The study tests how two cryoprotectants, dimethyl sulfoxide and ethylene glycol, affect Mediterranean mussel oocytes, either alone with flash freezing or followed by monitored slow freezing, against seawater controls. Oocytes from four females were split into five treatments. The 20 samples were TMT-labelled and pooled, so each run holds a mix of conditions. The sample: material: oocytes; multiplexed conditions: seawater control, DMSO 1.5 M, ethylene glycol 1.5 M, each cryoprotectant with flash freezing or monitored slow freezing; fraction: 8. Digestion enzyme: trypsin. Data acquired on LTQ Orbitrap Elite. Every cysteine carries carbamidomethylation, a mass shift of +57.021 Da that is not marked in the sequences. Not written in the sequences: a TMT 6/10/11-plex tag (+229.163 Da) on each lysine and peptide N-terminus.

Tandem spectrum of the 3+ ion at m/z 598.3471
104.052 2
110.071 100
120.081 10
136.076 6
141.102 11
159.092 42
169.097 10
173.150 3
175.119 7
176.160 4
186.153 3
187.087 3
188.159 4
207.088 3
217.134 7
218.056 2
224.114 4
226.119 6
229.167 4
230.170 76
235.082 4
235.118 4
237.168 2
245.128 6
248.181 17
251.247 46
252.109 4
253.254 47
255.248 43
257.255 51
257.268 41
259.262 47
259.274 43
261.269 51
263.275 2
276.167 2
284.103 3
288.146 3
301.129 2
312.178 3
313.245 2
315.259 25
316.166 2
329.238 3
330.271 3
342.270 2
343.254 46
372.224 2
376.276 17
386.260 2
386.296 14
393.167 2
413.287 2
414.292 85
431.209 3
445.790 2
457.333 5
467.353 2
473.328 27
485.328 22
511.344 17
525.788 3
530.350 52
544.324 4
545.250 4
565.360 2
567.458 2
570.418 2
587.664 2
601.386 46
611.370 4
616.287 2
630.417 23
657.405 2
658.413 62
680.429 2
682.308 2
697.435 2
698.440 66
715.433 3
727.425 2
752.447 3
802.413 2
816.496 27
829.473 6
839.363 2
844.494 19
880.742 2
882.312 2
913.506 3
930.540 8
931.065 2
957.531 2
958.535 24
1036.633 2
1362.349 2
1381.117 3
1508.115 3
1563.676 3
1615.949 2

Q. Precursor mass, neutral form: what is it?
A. Take the m/z, subtract 1.00728, multiply what remains by 3, and you get 1792.019 Da.

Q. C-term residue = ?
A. K, lysine.

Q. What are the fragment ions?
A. 376.276 [y1 +K] | 473.328 [y2 +P] | 237.168 [y2++] | 530.350 [y3 +G] | 601.386 [y4 +A] | 698.440 [y5 +P] | 343.254 [b1 +L] | 414.292 [b2 +A] | 511.344 [b3 +P] | 658.413 [b4 +F] | 844.494 [b5 +W] | 958.535 [b6 +N] | 315.259 [a1] | 386.296 [a2] | 630.417 [a4] | 816.496 [a5] | 930.540 [a6] | 141.102 [internal AP-CO] | 169.097 [internal AP] | 217.134 [internal PF-CO] | 224.114 [internal NH-CO] | 226.119 [internal PAG] | 235.118 [internal HP] | 245.128 [internal PF] | 252.109 [internal NH] | 301.129 [internal WN] | 316.166 [internal APF] | 431.209 [internal PFW] | 545.250 [internal PFWN] | 682.308 [internal PFWNH] | 110.071 [immonium H] | 120.081 [immonium F] | 159.092 [immonium W] | 230.170 [cleaved tag]

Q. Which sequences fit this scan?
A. LAPFWNHPAGPK
P(correct): 99%